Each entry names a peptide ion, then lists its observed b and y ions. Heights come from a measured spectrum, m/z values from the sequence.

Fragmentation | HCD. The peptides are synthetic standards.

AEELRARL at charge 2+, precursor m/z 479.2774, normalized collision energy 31
132.102	333	y1
201.087	833	b2
258.174	666	y4^2
314.716	999	y5^2
330.130	166	b3
359.240	333	y3
379.238	999	y6^2
413.730	666	b7^2

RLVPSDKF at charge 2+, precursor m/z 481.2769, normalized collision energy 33
166.086	110	y1
270.192	50	b2
294.181	110	y2
369.261	519	b3
409.208	20	y3
466.314	20	b4
553.346	200	b5
593.293	70	y5
668.373	999	b6
796.468	110	b7

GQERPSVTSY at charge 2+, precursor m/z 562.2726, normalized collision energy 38
182.081	999	y1
186.087	140	b2
269.113	579	y2
315.130	20	b3
328.162	20	b6^2
370.161	30	y3
377.696	30	b7^2
428.220	30	b8^2
655.316	220	b6
754.384	320	b7
809.415	60	y7
855.432	240	b8
938.458	100	y8
942.464	130	b9

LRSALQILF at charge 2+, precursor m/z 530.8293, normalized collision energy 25
166.086	290	y1
279.170	240	y2
335.206	200	b6^2
391.748	410	b7^2
392.254	140	y3
448.290	120	b8^2
541.346	40	b5
669.404	420	b6
782.488	999	b7
895.572	270	b8

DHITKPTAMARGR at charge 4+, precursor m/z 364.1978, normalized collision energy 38
130.085	10	y3^3
175.119	190	y1
232.140	80	y2
253.093	999	b2
287.157	50	y8^3
295.663	50	y5^2
331.182	210	y6^2
366.177	170	b3
381.706	450	y7^2
408.217	40	b11^3
430.232	390	y8^2
467.225	20	b4
494.279	10	y9^2
544.803	20	y10^2
590.319	40	y5
661.356	50	y6
762.404	50	y7
859.457	20	y8

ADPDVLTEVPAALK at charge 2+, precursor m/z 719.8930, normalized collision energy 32
147.113	90	y1
187.071	70	b2
260.197	100	y2
284.124	20	b3
331.234	70	y3
399.151	110	b4
498.219	400	b5
499.324	859	y5
598.392	260	y6
611.304	150	b6
626.861	380	y12^2
712.351	30	b7
727.435	310	y7
828.483	999	y8
841.394	30	b8
940.462	10	b9
941.567	829	y9
1040.635	210	y10
1155.662	140	y11
1252.715	50	y12

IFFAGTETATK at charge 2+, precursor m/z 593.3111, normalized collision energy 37
147.113	300	y1
248.160	290	y2
261.160	999	b2
319.198	250	y3
408.228	110	b3
420.245	519	y4
549.288	200	y5
650.336	150	y6
707.357	859	y7
778.394	829	y8
925.463	969	y9
1072.531	170	y10

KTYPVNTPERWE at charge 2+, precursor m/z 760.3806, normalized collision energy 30
148.060	20	y1
230.150	80	b2
334.140	20	y2
393.213	170	b3
490.241	60	y3
564.278	200	y9^2
589.334	20	b5
593.814	60	b10^2
645.809	250	y10^2
686.854	50	b11^2
703.377	20	b6
716.336	260	y5
804.425	20	b7
817.384	130	y6
931.427	240	y7
1030.495	120	y8
1127.548	999	y9
1290.611	170	y10
1391.659	100	y11

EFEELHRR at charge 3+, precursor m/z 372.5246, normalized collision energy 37
166.114	30	y2^2
175.119	999	y1
234.643	310	y3^2
277.118	40	b2
291.185	539	y4^2
331.220	60	y2
355.706	440	y5^2
406.161	20	b3
420.228	569	y6^2
468.279	70	y3
493.762	60	y7^2
581.363	20	y4

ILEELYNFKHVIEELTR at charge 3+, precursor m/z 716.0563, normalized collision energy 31
175.119	90	y1
227.175	460	b2
276.167	80	y2
356.218	90	b3
389.251	80	y3
485.261	130	b4
498.777	110	y8^2
518.293	120	y4
562.825	60	y9^2
598.345	20	b5
636.359	70	y10^2
644.340	20	b10^2
647.336	200	y5
693.380	210	y11^2
693.874	160	b11^2
760.420	430	y6
761.408	130	b6
774.912	450	y12^2
831.454	340	y13^2
859.488	290	y7
879.459	10	b14^2
895.975	350	y14^2
960.497	999	y15^2
996.547	579	y8
1017.039	380	y16^2
1022.519	20	b8
1124.642	180	y9
1271.711	80	y10
1385.754	70	y11
1386.742	60	b11
1548.817	40	y12

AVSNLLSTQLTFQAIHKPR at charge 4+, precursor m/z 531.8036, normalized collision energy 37
171.113	589	b2
175.119	200	y1
258.145	150	b3
269.166	160	y4^2
272.172	799	y2
372.188	130	b4
400.267	659	y3
425.256	200	y7^2
485.272	410	b5
498.791	490	y8^2
537.326	999	y4
549.314	829	y9^2
605.856	719	y10^2
650.410	519	y5
669.886	130	y11^2
685.388	200	b7
720.410	110	y12^2
721.447	879	y6
763.926	380	y13^2
786.436	90	b8
820.468	120	y14^2
849.505	559	y7
996.574	370	y8
1097.621	519	y9
1210.705	180	y10

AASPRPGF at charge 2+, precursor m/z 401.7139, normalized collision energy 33
143.081	440	b2
166.086	100	y1
223.108	20	y2
230.114	60	b3
287.161	240	y5^2
320.160	290	y3
330.677	40	y6^2
476.262	170	y4
483.267	10	b5
573.314	999	y5
637.342	10	b7
660.346	909	y6
731.383	210	y7